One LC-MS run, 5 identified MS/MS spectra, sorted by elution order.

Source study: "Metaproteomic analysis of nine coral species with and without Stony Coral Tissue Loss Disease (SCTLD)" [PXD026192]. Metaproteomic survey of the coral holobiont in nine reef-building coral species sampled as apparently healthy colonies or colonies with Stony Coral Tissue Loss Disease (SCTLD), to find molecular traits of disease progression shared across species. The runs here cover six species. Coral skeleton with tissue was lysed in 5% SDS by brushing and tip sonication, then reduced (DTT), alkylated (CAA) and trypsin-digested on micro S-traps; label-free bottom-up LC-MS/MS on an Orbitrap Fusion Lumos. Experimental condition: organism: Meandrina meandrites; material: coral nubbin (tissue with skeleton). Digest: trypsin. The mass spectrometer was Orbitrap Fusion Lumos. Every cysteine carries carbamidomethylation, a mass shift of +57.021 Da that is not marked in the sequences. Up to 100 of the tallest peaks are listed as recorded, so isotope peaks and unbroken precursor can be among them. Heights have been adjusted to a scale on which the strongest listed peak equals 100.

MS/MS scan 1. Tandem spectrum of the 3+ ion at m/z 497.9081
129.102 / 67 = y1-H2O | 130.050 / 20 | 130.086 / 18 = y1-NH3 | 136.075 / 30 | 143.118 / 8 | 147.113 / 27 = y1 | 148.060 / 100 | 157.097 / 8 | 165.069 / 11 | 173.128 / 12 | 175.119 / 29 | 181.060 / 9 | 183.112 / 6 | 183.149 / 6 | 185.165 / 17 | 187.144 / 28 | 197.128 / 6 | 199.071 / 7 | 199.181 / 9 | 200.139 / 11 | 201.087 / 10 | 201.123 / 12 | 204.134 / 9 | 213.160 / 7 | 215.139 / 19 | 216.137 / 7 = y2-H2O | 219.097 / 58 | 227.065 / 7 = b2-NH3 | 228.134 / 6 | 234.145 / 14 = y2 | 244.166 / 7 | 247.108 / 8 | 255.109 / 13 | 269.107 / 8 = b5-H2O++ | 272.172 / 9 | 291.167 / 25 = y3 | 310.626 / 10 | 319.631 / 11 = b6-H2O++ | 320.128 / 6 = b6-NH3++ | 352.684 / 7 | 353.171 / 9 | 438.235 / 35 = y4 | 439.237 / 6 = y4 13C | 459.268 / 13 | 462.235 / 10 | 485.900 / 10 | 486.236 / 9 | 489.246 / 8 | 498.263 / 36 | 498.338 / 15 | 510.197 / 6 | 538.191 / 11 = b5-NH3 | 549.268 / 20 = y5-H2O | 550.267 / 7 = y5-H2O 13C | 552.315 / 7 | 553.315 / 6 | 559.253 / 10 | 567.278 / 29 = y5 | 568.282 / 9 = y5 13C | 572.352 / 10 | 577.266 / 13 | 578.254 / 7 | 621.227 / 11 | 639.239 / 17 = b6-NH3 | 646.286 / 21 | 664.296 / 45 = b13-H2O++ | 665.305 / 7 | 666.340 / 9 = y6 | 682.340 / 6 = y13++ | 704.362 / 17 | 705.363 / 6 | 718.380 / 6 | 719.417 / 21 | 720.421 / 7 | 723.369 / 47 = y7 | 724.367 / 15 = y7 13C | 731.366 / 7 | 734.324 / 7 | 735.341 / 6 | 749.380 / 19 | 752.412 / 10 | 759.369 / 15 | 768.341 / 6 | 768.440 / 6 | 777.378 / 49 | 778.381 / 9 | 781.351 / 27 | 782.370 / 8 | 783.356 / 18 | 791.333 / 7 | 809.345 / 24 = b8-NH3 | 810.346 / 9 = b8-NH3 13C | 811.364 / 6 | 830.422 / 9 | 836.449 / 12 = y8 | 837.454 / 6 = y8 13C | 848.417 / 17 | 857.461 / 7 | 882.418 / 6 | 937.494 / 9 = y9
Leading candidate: QDSSHTIGVEFGSK [near certain]
Formula: C63H98N18O24
Theoretical neutral mass: 1490.7001 Da

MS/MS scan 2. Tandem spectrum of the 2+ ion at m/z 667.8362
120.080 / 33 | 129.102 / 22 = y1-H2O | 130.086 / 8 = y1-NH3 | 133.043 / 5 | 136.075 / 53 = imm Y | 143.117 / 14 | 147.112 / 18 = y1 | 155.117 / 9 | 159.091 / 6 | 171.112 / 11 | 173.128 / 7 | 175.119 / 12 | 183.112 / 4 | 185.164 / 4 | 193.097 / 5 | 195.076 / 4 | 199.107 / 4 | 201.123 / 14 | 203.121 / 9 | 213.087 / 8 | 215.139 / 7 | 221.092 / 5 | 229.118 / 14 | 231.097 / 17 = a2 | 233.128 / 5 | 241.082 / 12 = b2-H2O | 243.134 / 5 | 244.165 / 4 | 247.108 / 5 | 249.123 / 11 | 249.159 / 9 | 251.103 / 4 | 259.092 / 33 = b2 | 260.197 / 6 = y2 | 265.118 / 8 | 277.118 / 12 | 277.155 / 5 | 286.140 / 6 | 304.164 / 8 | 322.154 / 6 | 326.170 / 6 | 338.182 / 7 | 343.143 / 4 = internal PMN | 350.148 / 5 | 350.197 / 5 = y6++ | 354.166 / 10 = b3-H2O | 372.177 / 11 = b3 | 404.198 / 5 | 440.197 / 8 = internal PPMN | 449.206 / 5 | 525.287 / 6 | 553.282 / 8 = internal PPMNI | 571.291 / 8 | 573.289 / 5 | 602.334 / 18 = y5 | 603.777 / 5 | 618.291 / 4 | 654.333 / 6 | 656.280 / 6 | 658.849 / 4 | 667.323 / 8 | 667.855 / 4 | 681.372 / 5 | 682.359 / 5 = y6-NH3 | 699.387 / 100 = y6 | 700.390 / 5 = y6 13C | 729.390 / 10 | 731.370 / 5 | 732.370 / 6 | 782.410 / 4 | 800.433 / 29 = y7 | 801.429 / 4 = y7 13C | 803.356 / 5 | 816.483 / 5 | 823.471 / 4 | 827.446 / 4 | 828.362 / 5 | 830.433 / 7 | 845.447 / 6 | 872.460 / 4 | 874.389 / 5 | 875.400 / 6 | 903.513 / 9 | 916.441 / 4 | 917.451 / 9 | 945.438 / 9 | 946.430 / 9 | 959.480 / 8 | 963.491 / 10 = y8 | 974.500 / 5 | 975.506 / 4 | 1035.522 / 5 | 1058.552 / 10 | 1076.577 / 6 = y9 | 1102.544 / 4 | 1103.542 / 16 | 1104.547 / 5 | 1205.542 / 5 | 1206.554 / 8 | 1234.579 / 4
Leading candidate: EELYTPPMNIK [near certain]
Formula: C60H95N13O19S
Theoretical neutral mass: 1333.6588 Da

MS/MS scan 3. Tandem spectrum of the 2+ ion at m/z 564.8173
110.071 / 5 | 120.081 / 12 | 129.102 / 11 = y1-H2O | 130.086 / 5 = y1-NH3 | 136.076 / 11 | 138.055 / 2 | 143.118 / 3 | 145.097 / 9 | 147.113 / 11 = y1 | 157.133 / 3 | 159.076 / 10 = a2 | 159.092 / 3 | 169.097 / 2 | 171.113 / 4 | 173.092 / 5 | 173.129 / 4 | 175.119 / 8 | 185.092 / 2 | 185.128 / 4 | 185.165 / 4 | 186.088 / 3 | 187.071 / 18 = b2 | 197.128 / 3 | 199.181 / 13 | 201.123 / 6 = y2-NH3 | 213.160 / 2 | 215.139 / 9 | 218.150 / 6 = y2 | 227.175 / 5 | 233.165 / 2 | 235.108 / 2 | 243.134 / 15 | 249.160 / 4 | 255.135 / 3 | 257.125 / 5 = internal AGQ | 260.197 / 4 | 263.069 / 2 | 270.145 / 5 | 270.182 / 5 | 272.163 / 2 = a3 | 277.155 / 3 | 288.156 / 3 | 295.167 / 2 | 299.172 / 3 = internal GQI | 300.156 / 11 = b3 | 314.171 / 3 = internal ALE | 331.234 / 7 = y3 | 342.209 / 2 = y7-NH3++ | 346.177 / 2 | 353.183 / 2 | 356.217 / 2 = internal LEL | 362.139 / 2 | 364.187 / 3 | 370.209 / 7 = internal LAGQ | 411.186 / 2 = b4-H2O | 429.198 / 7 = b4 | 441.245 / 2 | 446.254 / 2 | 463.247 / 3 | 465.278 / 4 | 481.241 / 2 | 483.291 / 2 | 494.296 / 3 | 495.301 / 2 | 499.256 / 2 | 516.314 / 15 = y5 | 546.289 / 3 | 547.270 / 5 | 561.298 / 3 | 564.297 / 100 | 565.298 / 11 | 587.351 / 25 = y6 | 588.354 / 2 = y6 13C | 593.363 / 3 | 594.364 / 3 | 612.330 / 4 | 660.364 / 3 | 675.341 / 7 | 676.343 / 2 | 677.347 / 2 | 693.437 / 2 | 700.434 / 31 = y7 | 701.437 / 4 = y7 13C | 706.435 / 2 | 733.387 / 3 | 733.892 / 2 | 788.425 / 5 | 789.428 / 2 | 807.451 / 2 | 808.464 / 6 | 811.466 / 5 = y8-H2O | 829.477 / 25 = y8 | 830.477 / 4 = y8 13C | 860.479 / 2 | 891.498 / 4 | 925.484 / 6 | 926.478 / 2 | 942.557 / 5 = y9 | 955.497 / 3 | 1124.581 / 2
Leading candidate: DALELAGQIAK [near certain]
Formula: C49H85N13O17
Theoretical neutral mass: 1127.6186 Da
Another precursor seems to contribute: LILEVAQHLGENTVR, charge 3, m/z 564.65; its peaks: 175.119 y1 | 227.175 b2 | 675.341 y6 | 788.425 y7 | 925.484 y8 | 1124.581 y10

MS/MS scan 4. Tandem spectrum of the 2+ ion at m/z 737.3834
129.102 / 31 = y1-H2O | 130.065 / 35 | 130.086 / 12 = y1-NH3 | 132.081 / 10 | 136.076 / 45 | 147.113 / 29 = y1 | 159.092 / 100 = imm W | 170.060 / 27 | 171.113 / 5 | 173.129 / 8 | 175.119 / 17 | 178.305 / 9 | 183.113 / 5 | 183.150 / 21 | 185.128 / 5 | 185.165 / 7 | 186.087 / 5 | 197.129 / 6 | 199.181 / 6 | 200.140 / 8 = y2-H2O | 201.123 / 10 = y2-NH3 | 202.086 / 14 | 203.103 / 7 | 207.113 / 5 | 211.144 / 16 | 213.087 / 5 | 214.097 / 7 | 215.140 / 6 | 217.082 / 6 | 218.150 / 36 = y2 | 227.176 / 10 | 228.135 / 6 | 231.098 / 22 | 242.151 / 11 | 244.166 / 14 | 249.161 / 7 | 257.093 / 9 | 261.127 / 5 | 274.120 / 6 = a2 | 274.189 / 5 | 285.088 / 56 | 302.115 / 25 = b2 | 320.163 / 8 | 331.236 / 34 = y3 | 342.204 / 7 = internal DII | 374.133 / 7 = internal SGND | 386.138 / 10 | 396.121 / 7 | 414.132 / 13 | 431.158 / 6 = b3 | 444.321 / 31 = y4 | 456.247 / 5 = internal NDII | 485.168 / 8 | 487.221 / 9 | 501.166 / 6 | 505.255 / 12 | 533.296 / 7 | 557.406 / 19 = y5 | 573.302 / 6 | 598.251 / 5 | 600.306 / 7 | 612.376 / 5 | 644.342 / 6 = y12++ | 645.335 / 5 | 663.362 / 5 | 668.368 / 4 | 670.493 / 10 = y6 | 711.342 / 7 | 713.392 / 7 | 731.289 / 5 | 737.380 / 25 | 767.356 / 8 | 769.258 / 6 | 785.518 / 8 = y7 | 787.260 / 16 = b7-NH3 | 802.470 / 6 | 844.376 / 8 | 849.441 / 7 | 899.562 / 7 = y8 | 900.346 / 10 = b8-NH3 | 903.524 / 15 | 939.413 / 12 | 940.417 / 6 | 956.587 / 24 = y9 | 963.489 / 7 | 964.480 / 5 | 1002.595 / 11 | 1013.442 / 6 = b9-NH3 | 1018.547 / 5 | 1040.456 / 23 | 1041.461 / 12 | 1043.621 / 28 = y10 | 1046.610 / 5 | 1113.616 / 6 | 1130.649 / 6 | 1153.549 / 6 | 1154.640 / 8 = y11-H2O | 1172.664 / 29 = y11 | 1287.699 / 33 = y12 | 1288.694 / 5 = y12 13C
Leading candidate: WDESGNDIIILAK [near certain]
Formula: C66H104N16O22
Theoretical neutral mass: 1472.7511 Da

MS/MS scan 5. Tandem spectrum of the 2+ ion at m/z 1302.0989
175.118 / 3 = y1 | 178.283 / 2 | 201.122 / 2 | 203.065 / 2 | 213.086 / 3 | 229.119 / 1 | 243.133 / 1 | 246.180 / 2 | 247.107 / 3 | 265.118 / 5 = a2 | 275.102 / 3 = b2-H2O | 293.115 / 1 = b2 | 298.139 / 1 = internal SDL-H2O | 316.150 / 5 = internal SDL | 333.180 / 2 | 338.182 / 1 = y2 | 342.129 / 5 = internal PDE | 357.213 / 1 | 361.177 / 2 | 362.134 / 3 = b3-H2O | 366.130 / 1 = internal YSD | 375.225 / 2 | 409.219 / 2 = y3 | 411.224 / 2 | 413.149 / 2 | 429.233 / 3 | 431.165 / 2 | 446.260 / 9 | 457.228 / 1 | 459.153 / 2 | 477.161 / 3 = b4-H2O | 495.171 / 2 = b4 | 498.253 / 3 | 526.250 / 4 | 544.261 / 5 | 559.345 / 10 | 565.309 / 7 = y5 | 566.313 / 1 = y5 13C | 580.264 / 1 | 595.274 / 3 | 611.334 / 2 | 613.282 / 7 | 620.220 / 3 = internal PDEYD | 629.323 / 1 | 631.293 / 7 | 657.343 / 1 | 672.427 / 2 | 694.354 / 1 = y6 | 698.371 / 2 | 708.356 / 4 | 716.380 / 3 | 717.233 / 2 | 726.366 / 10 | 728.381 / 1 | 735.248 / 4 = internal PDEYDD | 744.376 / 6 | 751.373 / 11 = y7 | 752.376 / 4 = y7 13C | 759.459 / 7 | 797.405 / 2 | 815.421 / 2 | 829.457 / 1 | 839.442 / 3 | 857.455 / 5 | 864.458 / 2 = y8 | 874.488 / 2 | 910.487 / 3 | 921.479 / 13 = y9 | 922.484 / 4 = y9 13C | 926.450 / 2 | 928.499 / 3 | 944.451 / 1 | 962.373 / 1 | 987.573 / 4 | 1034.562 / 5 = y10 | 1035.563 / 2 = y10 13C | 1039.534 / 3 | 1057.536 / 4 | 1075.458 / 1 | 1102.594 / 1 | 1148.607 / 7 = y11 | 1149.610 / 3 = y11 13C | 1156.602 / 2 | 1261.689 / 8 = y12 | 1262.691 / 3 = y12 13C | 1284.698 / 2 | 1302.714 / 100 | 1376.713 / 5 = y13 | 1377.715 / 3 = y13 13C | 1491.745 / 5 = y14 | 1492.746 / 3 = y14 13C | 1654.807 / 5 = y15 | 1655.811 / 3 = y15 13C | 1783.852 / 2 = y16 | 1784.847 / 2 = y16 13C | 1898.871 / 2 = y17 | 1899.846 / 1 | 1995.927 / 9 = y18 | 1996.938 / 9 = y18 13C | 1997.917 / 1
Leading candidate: EYSDLPDEYDDLNLGIGEGVAYR [near certain]
Formula: C114H167N27O43
Theoretical neutral mass: 2602.1711 Da